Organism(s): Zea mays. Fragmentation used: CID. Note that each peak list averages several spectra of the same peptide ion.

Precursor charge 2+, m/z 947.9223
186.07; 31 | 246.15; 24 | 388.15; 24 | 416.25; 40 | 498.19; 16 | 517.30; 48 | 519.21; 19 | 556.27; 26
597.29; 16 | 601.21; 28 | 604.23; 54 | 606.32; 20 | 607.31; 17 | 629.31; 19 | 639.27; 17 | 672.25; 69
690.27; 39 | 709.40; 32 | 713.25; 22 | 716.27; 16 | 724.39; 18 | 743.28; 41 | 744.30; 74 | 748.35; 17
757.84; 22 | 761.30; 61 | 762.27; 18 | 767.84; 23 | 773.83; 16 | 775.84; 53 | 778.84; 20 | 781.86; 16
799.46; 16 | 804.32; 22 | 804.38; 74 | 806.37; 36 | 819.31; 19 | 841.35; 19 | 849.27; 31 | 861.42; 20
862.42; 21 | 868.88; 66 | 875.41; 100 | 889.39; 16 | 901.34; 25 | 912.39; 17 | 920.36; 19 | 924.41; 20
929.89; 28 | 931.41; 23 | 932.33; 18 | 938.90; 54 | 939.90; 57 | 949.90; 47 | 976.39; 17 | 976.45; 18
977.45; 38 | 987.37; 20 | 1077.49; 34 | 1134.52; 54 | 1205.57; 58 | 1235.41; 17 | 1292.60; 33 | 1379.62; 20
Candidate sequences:
#1 SAADGGGSSAGTTAGDDTGLAR - 99%
Modifications: none
Theoretical neutral mass: 1893.8300 Da
Bonds covered: 13 of 21
Assignments: 246.15 (y2), 416.25 (y4), 498.19 (b7-H2O), 517.30 (y5), 672.25 (b9-H2O), 690.27 (b9), 743.28 (b10-H2O), 761.30 (b10), 775.84 (y18^2+), 804.38 (y8), 868.88 (y20^2+), 875.41 (y9), 901.34 (b12-H2O), 938.90 (prec-H2O^2+), 976.45 (y10), 1077.49 (y11), 1134.52 (y12), 1205.57 (y13), 1292.60 (y14), 1379.62 (y15)